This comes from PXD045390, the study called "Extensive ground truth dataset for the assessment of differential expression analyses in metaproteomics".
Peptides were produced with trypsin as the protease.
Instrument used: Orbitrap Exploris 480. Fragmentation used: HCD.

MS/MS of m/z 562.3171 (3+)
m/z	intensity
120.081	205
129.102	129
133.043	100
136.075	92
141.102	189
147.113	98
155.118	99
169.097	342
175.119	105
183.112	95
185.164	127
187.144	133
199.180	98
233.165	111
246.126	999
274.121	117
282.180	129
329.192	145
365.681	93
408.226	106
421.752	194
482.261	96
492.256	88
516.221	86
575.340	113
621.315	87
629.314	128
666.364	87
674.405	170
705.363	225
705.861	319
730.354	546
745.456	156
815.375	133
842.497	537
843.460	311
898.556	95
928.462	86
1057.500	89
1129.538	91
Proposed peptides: {"TIRPM[Oxidation]DLPAVIESVK": 0.90}
PTMs: oxidation on M5 | Molecular formula: C74H129N19O23S | Precursor error: +3.9 ppm | Explained intensity: 33% | Bonds covered: 5 of 14 | Measured neutral mass: 1683.929 Da | Order not shown by the fragments: T1-D6, P8-A9, I11-V14
Peak assignments:
* 147.113 = y1
* 575.340 = y5
* 674.405 = y6
* 842.497 = y8
* 421.752 = y8++
* 730.354 = b6
* 365.681 = b6++
* 129.102 = y1-H2O
* 329.192 = y6-NH3++
* 187.144 = a2
* 282.180 = internal LPA
* 516.221 = internal RPM[Oxidation]D